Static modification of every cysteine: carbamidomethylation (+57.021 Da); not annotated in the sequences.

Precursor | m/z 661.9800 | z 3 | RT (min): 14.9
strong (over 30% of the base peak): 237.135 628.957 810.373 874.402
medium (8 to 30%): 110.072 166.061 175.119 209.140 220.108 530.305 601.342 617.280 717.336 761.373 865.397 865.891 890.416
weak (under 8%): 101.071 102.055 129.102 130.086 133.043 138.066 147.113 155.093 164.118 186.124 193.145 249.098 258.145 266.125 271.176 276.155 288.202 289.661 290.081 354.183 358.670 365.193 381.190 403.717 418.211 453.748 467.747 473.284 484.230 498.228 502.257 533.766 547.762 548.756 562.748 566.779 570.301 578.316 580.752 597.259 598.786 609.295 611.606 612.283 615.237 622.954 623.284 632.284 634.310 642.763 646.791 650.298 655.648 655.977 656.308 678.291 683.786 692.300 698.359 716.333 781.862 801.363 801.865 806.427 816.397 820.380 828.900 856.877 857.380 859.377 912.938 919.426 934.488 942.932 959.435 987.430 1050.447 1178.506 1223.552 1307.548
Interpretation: VHQGRVEQCECAGGQIR (confidence 0.99)
Mods: only the fixed ones
Theoretical neutral mass: 1982.9163 Da
Matched intensity: 72%
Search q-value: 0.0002
Order taken from the database: G14-Q15
Fragment annotation: Imm-Q (101.071); Imm-E (102.055); Imm-H (110.072); Imm-C(cam) (133.043); y1 (175.119); a2 (209.140); b2 (237.135); HQ internal (266.125); y2-NH3 (271.176); y2 (288.202); b5^2+ (289.661); CE internal (290.081); b3 (365.193); y7^2+ (381.190); b7^2+ (403.717); b8^2+ (467.747); y4 (473.284); y5 (530.305); b9^2+ (547.762); b5 (578.316); y10-H2O^2+ (580.752); y6 (601.342); b10^2+ (612.283); y16^3+ (628.957); p-H2O^3+ (655.977); p-NH3^3+ (656.308); b11-NH3^2+ (683.786); b11^2+ (692.300); y7 (761.373); y13^2+ (781.862); y14-H2O^2+ (801.363); y14-NH3^2+ (801.865); b7 (806.427); y14^2+ (810.373); y15-H2O^2+ (865.397); y15-NH3^2+ (865.891); y15^2+ (874.402); y8 (890.416); b8 (934.488); y16^2+ (942.932); y9 (1050.447); y10 (1178.506); b10 (1223.552); y11 (1307.548)

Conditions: Cleavage enzyme: trypsin. Run on Q Exactive HF-X.